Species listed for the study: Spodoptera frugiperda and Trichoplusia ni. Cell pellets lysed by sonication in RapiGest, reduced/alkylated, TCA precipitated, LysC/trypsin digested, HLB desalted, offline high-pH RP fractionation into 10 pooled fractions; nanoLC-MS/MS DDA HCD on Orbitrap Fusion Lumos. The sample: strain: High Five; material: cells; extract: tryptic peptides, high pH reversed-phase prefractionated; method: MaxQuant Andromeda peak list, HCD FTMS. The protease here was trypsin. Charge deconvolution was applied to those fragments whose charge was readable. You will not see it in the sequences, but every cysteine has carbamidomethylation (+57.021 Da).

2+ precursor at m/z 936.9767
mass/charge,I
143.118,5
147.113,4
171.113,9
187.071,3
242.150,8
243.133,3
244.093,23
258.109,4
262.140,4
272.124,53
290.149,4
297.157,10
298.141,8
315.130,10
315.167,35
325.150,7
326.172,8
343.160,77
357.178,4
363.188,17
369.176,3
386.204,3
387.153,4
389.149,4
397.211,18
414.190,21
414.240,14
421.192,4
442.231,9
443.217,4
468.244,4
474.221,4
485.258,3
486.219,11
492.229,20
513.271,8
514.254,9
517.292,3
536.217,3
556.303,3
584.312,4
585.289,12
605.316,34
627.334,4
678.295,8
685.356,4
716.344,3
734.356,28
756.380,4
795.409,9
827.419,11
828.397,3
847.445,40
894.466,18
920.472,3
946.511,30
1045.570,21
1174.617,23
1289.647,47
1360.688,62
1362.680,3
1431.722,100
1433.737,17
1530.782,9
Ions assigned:
ion	m/z
y13	1431.722
b4	343.160
y12	1360.688
b3	272.124
y11	1289.647
y7	847.445
a4	315.167
y5	605.316
y8	946.511
y6	734.356
y10	1174.617
internal GDA	244.093
y9	1045.570
y4	492.229
y3	363.188
internal AV	171.113
b5	442.231
y14	1530.782
internal AVA	242.150
b6	513.271
b4-H2O	325.150
internal AV-CO	143.118
y4-H2O	474.221
internal DEVV	443.217
b7	584.312
y1	147.113
internal AAD	258.109
internal AADE	387.153
y2	262.140
internal DAVA	357.178
internal LEIE	485.258
y6-H2O	716.344
internal DA	187.071
internal LE	243.133
Best hit: VGDAVAADEVVLEIETDK (almost certain, 99%)
Elemental formula: C80H133N19O32
Calculated monoisotopic mass: 1871.9364 Da
Precursor error: +1.3 ppm
Matched intensity: 75%
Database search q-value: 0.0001
Protein: Dihydrolipoyllysine-residue succinyltransferase component of 2-oxoglutarate dehydrogenase complex, mitochondrial (LOC113492358, A0A7E5VBH2)
Taxon: Trichoplusia ni
Measured neutral mass: 1871.939 Da
Residues the ladder does not order: V1-D3